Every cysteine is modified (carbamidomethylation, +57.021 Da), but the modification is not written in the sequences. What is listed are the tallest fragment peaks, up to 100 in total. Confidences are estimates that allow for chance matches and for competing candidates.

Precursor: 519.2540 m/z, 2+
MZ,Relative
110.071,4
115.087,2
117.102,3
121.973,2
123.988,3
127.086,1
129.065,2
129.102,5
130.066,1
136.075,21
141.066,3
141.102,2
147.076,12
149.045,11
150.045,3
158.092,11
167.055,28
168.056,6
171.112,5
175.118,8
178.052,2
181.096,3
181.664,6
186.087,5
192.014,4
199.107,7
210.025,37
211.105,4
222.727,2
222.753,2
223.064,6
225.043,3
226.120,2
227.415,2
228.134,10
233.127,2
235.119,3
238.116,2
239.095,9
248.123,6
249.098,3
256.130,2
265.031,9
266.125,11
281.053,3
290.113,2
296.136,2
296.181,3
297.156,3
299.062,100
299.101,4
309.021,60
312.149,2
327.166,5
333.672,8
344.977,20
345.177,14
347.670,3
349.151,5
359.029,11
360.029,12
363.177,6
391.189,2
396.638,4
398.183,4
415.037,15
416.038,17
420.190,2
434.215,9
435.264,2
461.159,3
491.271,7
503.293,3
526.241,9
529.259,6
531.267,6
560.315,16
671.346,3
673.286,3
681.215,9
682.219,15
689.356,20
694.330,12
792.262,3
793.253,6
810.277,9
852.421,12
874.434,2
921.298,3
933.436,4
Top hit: NAYEGGASIR
Match confidence: 0.99
Alternative assignments: nothing close
Elemental formula: C43H68N14O16
Monoisotopic mass: 1036.4938 Da
Backbone bonds with an ion: 5 of 9
Observed mass: 1036.493 Da
Stretches of unproven order: N1-A2, G6-I9
Annotation: 175.118 = y(1), 503.293 = y(5), 560.315 = y(6), 689.356 = y(7), 852.421 = y(8), 186.087 = b(2), 349.151 = b(3), 671.346 = y(7)-18, 158.092 = a(2), 136.075 = imm Y

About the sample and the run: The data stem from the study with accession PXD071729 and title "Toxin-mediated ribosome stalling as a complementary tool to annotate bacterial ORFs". Source organism: Mycobacterium tuberculosis H37Rv. The proteins were cleaved with trypsin. Acquired on Orbitrap Eclipse.